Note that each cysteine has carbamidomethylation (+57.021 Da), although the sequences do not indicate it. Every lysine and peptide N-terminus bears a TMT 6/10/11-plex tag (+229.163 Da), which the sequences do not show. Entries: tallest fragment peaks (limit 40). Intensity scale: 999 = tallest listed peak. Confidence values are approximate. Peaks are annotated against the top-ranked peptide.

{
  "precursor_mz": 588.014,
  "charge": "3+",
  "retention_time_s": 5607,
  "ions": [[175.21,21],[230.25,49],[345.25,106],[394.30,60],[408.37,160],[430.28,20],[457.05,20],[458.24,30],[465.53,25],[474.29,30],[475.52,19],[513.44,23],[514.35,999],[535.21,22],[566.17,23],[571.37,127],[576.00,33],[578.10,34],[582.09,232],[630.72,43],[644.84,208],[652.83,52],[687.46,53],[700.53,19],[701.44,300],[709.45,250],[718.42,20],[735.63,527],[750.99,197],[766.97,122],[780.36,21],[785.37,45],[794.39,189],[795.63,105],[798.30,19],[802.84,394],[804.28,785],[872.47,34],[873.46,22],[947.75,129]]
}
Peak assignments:
ion	m/z
b5(2+)	514.35
y6	735.63
b8(2+)	701.44
y10(2+)	709.45
precursor-18(3+)	582.09
b7(2+) or y9-17(2+)	644.84
b9(2+)	750.99
b10(2+)	794.39
b3(2+)	408.37
y8	947.75
b6(2+)	571.37
b1	345.25
y8-18(2+)	465.53
y1	175.21
b4(2+)	457.05
Rank 1: DIKPDNFLVSR (very high)
Formula: C74[13C]8H134N18[15N]2O22
Calculated monoisotopic mass: 1761.0191 Da
Intensity explained: 63%
From protein: non-specific serine/threonine protein kinase (PAPYR_1119, A0ABQ8UTM3)
Protein's organism: Paratrimastix pyriformis
Observed mass: 1761.020 Da
Residues the ladder does not order: I2-K3, F7-L8

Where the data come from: This sample is of Paratrimastix pyriformis origin. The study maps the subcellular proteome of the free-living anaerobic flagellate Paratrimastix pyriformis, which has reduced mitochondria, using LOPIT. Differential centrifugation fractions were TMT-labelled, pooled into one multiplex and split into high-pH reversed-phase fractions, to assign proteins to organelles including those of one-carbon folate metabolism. Experimental condition: material: cells; tmt channels: differential centrifugation subcellular fractions (LOPIT). Peptides were produced with trypsin as the protease. Instrument = Orbitrap Fusion; fragmentation = CID. The fragment scans are low resolution (about ±0.5 m/z).